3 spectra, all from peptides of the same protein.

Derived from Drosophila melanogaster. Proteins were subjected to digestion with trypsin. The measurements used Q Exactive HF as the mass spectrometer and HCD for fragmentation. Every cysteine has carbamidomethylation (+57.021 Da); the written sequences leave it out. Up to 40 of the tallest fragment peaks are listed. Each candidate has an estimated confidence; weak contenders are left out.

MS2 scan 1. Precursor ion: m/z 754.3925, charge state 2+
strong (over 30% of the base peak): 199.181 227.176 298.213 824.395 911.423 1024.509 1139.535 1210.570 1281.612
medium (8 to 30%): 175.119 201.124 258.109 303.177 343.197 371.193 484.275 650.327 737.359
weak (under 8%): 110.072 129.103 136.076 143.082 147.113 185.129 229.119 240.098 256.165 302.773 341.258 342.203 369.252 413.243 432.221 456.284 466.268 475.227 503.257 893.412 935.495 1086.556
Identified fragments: 143.082 (int. AA) | 175.119 (y1) | 185.129 (int. IA) | 199.181 (a2) | 201.124 (int. IS) | 227.176 (b2) | 229.119 (int. DI) | 240.098 (int. EQ-H2O) | 256.165 (int. IAA) | 258.109 (int. EQ) | 298.213 (b3) | 303.177 (y2) | 341.258 (a4) | 369.252 (b4) | 371.193 (int. IAAD) | 432.221 (y3) | 456.284 (a5) | 466.268 (b5-H2O) | 484.275 (b5) | 503.257 (y4) | 650.327 (y5) | 737.359 (y6) | 824.395 (y7) | 893.412 (y8-H2O) | 911.423 (y8) | 1024.509 (y9) | 1139.535 (y10) | 1210.570 (y11) | 1281.612 (y12)
Top candidate: LIAADISSSFAEQR
Chance of being right: 99%

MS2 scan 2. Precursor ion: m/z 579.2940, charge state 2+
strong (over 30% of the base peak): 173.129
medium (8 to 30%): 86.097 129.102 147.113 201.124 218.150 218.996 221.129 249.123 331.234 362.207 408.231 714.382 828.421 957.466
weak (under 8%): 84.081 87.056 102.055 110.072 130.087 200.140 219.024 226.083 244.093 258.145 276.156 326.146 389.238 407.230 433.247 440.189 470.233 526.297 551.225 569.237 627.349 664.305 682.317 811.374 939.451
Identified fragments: 84.081 (imm(K-NH3)) | 86.097 (imm(L/I)) | 87.056 (imm(N)) | 102.055 (imm(E)) | 110.072 (imm(H)) | 129.102 (y1-H2O) | 130.087 (y1-NH3) | 147.113 (y1) | 173.129 (a2) | 201.124 (b2) | 226.083 (int. EN-H2O) | 244.093 (int. EN) | 258.145 (y2-H2O) | 276.156 (y2) | 326.146 (int. STH) | 389.238 (y3) | 440.189 (int. NSTH) | 470.233 (y8-H2O 2+) | 526.297 (y4) | 627.349 (y5) | 714.382 (y6) | 828.421 (y7) | 939.451 (y8-H2O) | 957.466 (y8)
Top candidate: SLENSTHIEK
Chance of being right: 99%

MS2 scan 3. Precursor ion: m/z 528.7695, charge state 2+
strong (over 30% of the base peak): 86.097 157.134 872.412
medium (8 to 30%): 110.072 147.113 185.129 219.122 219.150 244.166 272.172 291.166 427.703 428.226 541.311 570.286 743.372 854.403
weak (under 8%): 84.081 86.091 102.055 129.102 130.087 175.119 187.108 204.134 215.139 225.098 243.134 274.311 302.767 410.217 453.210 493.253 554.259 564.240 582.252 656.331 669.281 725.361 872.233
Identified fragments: 84.081 (imm(K-NH3)) | 86.097 (imm(L/I)) | 102.055 (imm(E)) | 110.072 (imm(H)) | 129.102 (y1-H2O) | 130.087 (y1-NH3) | 147.113 (y1) | 157.134 (a2) | 185.129 (b2) | 187.108 (y2-NH3) | 204.134 (y2) | 215.139 (int. LE-CO) | 225.098 (int. HS) | 243.134 (int. LE) | 291.166 (y3) | 410.217 (y4-H2O) | 427.703 (y8-H2O 2+) | 428.226 (y4) | 453.210 (int. SDLH) | 493.253 (y9 2+) | 541.311 (y5) | 656.331 (y6) | 725.361 (y7-H2O) | 743.372 (y7) | 854.403 (y8-H2O) | 872.412 (y8)
Top candidate: ALESDLHSGK
Chance of being right: 99%

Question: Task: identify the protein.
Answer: LD37516p (Dmel\CG11771, Q9VC06).

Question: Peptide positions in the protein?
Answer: ALESDLHSGK (83-92), SLENSTHIEK (292-301), LIAADISSSFAEQR (659-672).

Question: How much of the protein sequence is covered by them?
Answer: Of 730 residues, they cover 34 (5%).